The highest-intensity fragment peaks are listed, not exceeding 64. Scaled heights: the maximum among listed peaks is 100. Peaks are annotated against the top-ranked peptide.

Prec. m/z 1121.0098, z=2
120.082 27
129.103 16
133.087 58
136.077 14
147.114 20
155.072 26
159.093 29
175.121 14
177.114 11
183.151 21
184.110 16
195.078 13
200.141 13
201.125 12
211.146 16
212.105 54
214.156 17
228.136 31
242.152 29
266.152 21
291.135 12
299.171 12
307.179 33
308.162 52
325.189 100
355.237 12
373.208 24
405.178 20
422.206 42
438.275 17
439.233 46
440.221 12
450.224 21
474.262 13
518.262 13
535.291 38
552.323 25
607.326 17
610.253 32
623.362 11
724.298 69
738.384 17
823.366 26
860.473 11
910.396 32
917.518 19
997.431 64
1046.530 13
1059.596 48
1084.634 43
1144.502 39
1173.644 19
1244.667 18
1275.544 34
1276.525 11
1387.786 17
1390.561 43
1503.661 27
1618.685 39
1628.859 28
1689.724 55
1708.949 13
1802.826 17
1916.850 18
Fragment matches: y1 = 147.114 | y4 = 450.224 | y5 = 610.253 | y6 = 724.298 | y7 = 823.366 | y8 = 910.396 | y9 = 997.431 | y10 = 1144.502 | y11 = 1275.544 | y12 = 1390.561 | y13 = 1503.661 | y14 = 1618.685 | y15 = 1689.724 | y17 = 1916.850 | b2 = 212.105 | b3 = 325.189 | b4 = 439.233 | b5 = 552.323 | b6 = 623.362 | b7 = 738.384 | y1-H2O = 129.103 | b2-NH3 = 195.078 | b3-H2O = 307.179 | b3-NH3 = 308.162 | b4-NH3 = 422.206 | b5-NH3 = 535.291 | a2 = 184.110 | internal-PL-CO = 183.151 | internal-LN-CO = 200.141 | internal-PL = 211.146 | internal-LN = 228.136 | internal-NLA = 299.171 | internal-PLNL = 438.275 | F immonium = 120.082
What it could be: {"NPLNLADLDMFSSVNC[+57.0215]SSEK": 0.99}
Matched intensity: 65% | Backbone bonds with an ion: 16 of 19 | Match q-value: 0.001 | Source protein: Synergin gamma (SYNRG, Q9UMZ2) | Observed mass: 2240.005 Da | Stretches of unproven order: N1-P2, S17-E19

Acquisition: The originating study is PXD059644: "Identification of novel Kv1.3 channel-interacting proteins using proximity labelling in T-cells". The sample derives from Homo sapiens. The sample: strain: Jurkat clone E6-1; material: cells; medium: RPMI-1640 with 10% FBS. Digestion enzyme: trypsin. The measurements were made on Q Exactive. Fragments with a clear isotope pattern were recalculated as singly charged ions.